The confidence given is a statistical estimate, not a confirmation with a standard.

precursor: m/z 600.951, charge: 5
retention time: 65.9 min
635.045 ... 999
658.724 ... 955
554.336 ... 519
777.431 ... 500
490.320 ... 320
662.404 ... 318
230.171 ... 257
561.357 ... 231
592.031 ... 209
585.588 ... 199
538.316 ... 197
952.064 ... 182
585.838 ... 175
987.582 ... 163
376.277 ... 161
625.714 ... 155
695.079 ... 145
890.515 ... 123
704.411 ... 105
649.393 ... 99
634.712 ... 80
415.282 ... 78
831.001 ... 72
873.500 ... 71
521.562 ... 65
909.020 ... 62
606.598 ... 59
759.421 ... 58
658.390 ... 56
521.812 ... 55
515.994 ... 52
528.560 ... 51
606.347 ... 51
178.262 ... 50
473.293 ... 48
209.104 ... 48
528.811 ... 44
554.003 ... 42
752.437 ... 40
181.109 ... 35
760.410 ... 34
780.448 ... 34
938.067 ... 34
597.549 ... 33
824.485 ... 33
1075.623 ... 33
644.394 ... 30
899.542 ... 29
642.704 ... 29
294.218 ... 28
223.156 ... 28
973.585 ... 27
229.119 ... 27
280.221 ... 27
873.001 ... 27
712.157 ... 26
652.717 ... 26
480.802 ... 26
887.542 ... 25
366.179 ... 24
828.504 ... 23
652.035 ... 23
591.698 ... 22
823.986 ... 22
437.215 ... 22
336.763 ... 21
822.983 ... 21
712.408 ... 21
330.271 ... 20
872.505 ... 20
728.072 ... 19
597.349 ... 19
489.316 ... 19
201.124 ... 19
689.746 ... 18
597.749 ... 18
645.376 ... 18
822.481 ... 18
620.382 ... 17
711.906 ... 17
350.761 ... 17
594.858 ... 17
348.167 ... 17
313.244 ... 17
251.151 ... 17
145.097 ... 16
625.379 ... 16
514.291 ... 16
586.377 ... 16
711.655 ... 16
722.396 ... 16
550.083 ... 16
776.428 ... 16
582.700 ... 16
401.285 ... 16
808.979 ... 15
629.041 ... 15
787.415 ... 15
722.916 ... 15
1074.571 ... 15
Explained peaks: y(1) +K[TMT6plex] 376.277, y(2) +N 490.320, y(3) +A 561.357, y(4) +T 662.404, y(5) +D 777.431, y(6) +I 890.515, y(7)++ +H 514.291, y(13)+++ 642.704, b(1)++ +[TMT6plex]-K[TMT6plex] 294.218, b(2)++ +L 350.761, b(3)++ +E 415.282, b(4)++ +M 480.802, b(5) +D 1075.623, b(5)++ 538.316, b(6)++ +L 594.858, b(7)+++ +K[TMT6plex] 515.994, b(8)++ +D 831.001, b(8)+++ 554.336, b(9)++ +L 887.542, b(9)+++ 592.031, b(10)++ +E 952.064, b(10)+++ 635.045, b(11)++ +A 987.582, b(11)+++ 658.724, b(12)+++ +H 704.411, b(14)+++ +ID 780.448, y(2)-NH3 473.293, y(4)-H2O 644.394, y(4)-NH3 645.376, y(5)-H2O 759.421, y(5)-NH3 760.410, y(6)-H2O 872.505, b(8)-NH3++ 822.481, precursor-H2O^5 597.349, precursor-NH3^5 597.549, int AH-CO 181.109, int DL-CO 201.124, int AH 209.104, int HI-CO 223.156, int DL 229.119, int HI 251.151, int HID 366.179, int AHID 437.215, int DLK[TMT6plex] 586.377, intact tag 230.171, precursor-NH3^5 iso1 597.749, b(8)-NH3++ iso1 822.983
What it could be: {"[TMT6plex]-K[TMT6plex]LEMDLK[TMT6plex]DLEAHIDTANK[TMT6plex]": "confident"}
PTMs: a TMT 6/10/11-plex tag on the N-terminus, a TMT 6/10/11-plex tag on K1, a TMT 6/10/11-plex tag on K7 and a TMT 6/10/11-plex tag on K18; Molecular formula: C121[13C]16H230N28[15N]4O39S; Matched intensity: 74%; Bonds covered: 17 of 17; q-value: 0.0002; Observed mass: 2999.719 Da

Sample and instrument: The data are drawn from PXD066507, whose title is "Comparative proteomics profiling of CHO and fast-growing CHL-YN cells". The sample material stems from Cricetulus griseus. Sample conditions: tmt channels: CHO-K1-IgG cells, CHL-YN-IgG cells, lung tissue (triplicates); fraction: 12. Protein digestion was performed with trypsin. The instrument in this experiment was Orbitrap Fusion Lumos; ions were fragmented by HCD.